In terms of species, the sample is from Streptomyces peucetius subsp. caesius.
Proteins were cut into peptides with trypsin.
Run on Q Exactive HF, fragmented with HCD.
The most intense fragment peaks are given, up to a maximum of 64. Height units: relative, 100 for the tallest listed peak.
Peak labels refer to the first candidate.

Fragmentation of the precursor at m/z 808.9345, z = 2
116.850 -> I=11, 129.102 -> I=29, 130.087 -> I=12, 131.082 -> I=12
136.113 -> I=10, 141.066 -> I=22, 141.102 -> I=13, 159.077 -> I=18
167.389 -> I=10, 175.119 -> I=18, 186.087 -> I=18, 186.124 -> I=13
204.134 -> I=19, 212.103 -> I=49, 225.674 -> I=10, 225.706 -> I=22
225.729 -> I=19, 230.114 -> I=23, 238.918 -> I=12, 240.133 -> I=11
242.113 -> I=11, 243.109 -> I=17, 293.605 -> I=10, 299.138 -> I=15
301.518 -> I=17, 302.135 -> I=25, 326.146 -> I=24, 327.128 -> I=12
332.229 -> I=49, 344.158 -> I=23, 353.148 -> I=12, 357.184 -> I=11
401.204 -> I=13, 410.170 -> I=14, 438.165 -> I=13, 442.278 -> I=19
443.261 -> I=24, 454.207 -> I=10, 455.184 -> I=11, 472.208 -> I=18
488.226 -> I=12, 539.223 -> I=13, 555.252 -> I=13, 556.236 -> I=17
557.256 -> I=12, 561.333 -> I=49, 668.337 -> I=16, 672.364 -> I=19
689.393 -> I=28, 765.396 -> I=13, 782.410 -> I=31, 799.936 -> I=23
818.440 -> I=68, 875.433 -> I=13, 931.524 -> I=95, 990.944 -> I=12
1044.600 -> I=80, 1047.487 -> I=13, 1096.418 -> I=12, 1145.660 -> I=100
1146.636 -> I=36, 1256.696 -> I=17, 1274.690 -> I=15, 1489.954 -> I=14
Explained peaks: {"y9": 1145.66, "y7": 931.52, "y8": 1044.60, "y6": 818.44, "y4": 561.33, "y2": 332.23, "b3-H2O": 212.10, "b8-NH3": 782.41, "y1-H2O": 129.10, "y5": 689.39, "y3-NH3": 443.26, "b4-H2O": 326.15, "b4": 344.16, "parent-H2O++": 799.94, "b3": 230.11, "b2-H2O": 141.07, "y5-NH3": 672.36, "y3-H2O": 442.28, "b2": 159.08, "int AN": 186.09, "b5": 472.21, "b6-NH3": 556.24, "int NQ": 243.11, "y10-NH3": 1256.70, "b7-H2O": 668.34, "b6-H2O": 555.25, "y1-NH3": 130.09, "a2": 131.08, "b4-NH3": 327.13, "b5-NH3": 455.18, "b5-H2O": 454.21}
Likeliest peptide: GTANQTLLEQTQK(+57.02)K
How sure: possible, 45%
Competing matches: GTANQTLLEQTQKK(+57.02), unlikely, 30%; other, unlikely, 25%
Positional isomers that this scan does not fully resolve.
Precursor neutral mass: 1615.854 Da